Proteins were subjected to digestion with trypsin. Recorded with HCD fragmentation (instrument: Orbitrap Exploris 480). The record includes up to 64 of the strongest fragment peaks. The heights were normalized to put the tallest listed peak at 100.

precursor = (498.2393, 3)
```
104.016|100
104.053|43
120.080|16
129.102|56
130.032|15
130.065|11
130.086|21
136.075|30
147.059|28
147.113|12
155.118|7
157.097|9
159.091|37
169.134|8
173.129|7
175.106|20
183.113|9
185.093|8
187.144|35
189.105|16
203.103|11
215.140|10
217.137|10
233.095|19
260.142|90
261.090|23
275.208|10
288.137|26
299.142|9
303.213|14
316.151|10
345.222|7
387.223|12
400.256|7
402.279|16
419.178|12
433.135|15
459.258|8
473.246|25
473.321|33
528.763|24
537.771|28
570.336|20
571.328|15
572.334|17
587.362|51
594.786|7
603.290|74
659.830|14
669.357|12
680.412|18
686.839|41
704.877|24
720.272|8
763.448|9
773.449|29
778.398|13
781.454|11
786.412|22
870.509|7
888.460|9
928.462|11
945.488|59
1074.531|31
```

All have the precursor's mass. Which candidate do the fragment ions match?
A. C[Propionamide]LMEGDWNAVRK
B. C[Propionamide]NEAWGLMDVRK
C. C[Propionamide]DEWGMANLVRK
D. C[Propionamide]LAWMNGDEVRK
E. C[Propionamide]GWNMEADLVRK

Answer: A
Number of matched b and y ions: 17 for A, 4 for B, 4 for C, 6 for D and 4 for E.

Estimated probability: 0.90
Marked peaks: 260.142 -> a2, 603.290 -> y10 2+, 945.488 -> y8, 129.102 -> y1-H2O, 587.362 -> y5, 104.053 -> immonium M, 159.091 -> immonium W, 473.321 -> y4, 1074.531 -> y9, 773.449 -> y6, 147.059 -> a1, 537.771 -> y9 2+, 288.137 -> b2, 473.246 -> y8 2+, 528.763 -> y9-H2O 2+, 261.090 -> ME internal, 130.086 -> y1-NH3, 570.336 -> y5-NH3, 233.095 -> ME-CO internal, 402.279 -> y3, 433.135 -> MEGD internal, 303.213 -> y2, 659.830 -> y11 2+, 419.178 -> b3, 147.113 -> y1, 387.223 -> y6 2+, 928.462 -> y8-NH3, 888.460 -> y7, 720.272 -> b6, 594.786 -> y10-NH3 2+